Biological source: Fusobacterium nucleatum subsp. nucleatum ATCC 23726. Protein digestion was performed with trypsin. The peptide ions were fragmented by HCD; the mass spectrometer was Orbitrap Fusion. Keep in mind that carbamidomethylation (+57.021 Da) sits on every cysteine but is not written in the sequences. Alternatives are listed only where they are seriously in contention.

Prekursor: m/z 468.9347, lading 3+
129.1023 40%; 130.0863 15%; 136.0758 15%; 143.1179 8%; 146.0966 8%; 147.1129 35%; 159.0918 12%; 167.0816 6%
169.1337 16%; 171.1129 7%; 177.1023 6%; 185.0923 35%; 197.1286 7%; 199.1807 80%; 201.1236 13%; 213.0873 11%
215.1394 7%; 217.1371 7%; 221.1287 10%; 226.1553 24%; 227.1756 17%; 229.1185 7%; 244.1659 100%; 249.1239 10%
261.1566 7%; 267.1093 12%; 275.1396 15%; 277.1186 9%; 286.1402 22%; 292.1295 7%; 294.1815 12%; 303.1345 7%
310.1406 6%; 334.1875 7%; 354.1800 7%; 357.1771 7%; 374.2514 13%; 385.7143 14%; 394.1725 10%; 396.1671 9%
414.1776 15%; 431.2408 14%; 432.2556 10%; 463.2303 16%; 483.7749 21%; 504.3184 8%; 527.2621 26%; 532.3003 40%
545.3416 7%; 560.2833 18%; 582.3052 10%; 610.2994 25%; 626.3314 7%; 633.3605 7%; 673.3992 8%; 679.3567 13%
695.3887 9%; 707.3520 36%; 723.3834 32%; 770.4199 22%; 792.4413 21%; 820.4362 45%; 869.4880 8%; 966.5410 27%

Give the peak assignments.
129.1023: y_1-H2O; 130.0863: y_1-NH3; 147.1129: y_1; 199.1807: a_2; 226.1553: y_2-H2O; 227.1756: b_2; 244.1659: y_2; 294.1815: PPV internal; 310.1406: DPP internal; 334.1875: PVH internal; 385.7143: y_6++; 396.1671: HEF-H2O internal; 414.1776: HEF internal; 431.2408: y_11+++; 463.2303: PVHE internal; 483.7749: y_8++; 504.3184: y_4; 527.2621: HEFL internal; 532.3003: y_9++; 560.2833: PPVHE internal; 610.2994: PVHEF internal; 633.3605: y_5; 707.3520: PPVHEF internal; 723.3834: PVHEFL internal; 770.4199: y_6; 869.4880: y_7; 966.5410: y_8

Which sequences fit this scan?
LLDPPVHEFLPK (99%)